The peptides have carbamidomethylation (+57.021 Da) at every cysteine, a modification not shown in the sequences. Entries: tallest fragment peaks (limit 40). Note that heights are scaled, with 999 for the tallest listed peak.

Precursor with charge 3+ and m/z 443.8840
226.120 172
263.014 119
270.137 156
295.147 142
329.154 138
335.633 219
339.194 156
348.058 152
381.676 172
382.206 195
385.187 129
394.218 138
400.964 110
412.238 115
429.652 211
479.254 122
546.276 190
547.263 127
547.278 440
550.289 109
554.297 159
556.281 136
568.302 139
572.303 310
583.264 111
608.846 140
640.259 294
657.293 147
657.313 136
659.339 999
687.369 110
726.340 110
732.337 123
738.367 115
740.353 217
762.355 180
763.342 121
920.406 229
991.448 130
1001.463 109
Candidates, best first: {"PQIASASEYAHR": "moderate, 75%", "something else": "very low, 25%"}
Peak identities: 226.120 (b2); 295.147 (y2-NH3); 329.154 (y5-H2O++); 339.194 (b3); 381.676 (y6++); 479.254 (b5-H2O); 546.276 (y4); 550.289 (b6-H2O); 568.302 (b6); 657.313 (y5-H2O); 762.355 (y6); 920.406 (y8); 991.448 (y9); 1001.463 (b10-NH3)

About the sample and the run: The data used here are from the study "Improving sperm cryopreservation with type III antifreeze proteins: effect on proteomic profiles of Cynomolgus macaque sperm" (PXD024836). Experimental condition: organism: Macaca fascicularis; material: sperm. Cleaved with trypsin. Source instrument: timsTOF Pro.